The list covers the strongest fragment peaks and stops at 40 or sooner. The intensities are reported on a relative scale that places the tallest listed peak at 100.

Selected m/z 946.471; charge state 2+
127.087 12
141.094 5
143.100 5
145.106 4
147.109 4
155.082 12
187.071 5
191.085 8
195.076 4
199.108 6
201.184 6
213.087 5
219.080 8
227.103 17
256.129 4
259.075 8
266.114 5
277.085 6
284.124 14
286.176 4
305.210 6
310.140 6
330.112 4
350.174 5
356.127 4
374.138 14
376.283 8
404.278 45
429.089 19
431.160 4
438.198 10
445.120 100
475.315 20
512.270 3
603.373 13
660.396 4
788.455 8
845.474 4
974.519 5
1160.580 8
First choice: (itraq8)-VAQGQGEGEVGPEM(ox)AL
Estimated confidence: firm, 99%
Formula: C72[13C]7H130N21[15N]O29S
Theoretical neutral mass: 1890.9300 Da
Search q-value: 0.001
From protein: NADH dehydrogenase [ubiquinone] 1 beta subcomplex subunit 7 (Ndufb7, D3ZLT1)
Explained peaks:
127.087 12 ?
141.094 5 ?
143.100 5 ?
145.106 4 ?
147.109 4 ?
155.082 12 ?
187.071 5 ?
191.085 8 ?
195.076 4 ?
199.108 6 ?
201.184 6 ?
213.087 5 ?
219.080 8 ?
227.103 17 ?
256.129 4 ?
259.075 8 ?
266.114 5 internal GPE-18
277.085 6 ?
284.124 14 internal GPE
286.176 4 y3-64
305.210 6 intact tag
310.140 6 ?
330.112 4 ?
350.174 5 y3
356.127 4 internal PEM(ox)-18
374.138 14 internal PEM(ox)
376.283 8 a1
404.278 45 b1
429.089 19 ?
431.160 4 internal GPEM(ox)
438.198 10 ?
445.120 100 ?
475.315 20 b2
512.270 3 y5-64
603.373 13 b3
660.396 4 b4
788.455 8 b5
845.474 4 b6
974.519 5 b7
1160.580 8 b9

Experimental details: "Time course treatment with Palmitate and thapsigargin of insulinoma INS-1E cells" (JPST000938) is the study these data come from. Taxon: Rattus rattus. Digestion of the proteins employed trypsin. MS instrument: LTQ Orbitrap Velos | fragmentation: HCD.